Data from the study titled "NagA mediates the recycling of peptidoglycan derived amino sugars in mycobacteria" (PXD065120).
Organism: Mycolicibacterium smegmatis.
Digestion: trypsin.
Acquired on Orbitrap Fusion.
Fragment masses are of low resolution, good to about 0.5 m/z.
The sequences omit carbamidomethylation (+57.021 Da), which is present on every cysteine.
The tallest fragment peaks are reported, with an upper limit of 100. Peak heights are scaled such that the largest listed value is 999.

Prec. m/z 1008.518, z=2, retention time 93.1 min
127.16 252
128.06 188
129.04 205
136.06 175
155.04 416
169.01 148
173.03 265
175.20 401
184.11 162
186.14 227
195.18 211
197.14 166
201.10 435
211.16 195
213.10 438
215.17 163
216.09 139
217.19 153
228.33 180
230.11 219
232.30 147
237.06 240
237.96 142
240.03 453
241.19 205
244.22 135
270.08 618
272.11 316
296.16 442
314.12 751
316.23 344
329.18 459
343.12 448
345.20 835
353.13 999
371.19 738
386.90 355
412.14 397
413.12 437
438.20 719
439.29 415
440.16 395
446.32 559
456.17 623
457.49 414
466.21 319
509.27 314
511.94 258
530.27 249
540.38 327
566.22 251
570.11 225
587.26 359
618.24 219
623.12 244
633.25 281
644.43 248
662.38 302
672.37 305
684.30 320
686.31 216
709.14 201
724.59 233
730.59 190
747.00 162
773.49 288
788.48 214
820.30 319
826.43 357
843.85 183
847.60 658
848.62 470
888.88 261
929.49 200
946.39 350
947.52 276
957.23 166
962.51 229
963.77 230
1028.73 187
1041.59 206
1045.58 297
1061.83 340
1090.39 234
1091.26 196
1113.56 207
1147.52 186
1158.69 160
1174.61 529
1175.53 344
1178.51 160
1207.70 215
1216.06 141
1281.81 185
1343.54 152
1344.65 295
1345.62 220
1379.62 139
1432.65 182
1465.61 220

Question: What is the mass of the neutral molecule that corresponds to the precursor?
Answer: Subtract 1.00728 from the m/z and multiply the result by 2: 2015.021 Da.

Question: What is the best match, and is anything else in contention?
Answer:
  GPDTITSGLEVVWTNTPTK: very strong, 99%

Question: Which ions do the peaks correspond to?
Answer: 345.20 y3; 446.32 y4; 847.60 y7; 946.39 y8; 1045.58 y9; 1174.61 y10; 1344.65 y12; 155.04 b2; 270.08 b3; 371.19 b4; 672.37 b7; 129.04 y1-H2O; 230.11 y2-H2O; 929.49 y8-NH3; 353.13 b4-H2O; 466.21 b5-H2O; 127.16 a2; 343.12 a4; 1175.53 y10 iso1; 1345.62 y12 iso1

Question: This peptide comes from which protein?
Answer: Catalase-peroxidase 2 (katG2, A0QXX7), residues 318 to 336.